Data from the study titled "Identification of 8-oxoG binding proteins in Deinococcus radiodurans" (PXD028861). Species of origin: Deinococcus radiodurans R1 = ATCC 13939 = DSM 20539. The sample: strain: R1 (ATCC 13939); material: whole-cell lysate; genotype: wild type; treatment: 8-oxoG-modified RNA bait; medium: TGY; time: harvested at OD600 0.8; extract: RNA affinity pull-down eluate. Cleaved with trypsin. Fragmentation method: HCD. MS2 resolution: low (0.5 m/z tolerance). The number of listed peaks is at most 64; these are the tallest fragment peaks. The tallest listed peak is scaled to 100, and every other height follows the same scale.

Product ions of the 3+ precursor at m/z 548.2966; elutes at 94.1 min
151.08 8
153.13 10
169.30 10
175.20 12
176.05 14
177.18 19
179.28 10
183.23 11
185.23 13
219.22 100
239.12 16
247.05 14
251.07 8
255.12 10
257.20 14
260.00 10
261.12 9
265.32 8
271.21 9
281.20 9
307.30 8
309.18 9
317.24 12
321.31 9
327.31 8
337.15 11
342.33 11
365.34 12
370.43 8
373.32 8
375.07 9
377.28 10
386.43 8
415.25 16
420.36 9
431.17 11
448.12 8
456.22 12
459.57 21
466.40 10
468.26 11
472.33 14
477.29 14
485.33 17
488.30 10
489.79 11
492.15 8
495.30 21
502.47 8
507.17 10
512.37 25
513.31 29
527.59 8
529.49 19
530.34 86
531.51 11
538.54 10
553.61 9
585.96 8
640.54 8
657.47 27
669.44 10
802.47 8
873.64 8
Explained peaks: y1 +R = 175.20, y4 +ILA = 472.33, y5 +G = 529.49, y6 +Q = 657.47, y11(2+) = 585.96, b8 = 802.47, b9 +A = 873.64, y6-NH3 = 640.54, b5-NH3 = 456.22
ID: ADTQGSLEAIQGILAR
Confidence: secure, 99%
Elemental formula: C69H119N21O25 | Mass error: -0.4 ppm | Intensity explained: 12% | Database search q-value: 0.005 | Species: Deinococcus radiodurans | Measured neutral mass: 1641.868 Da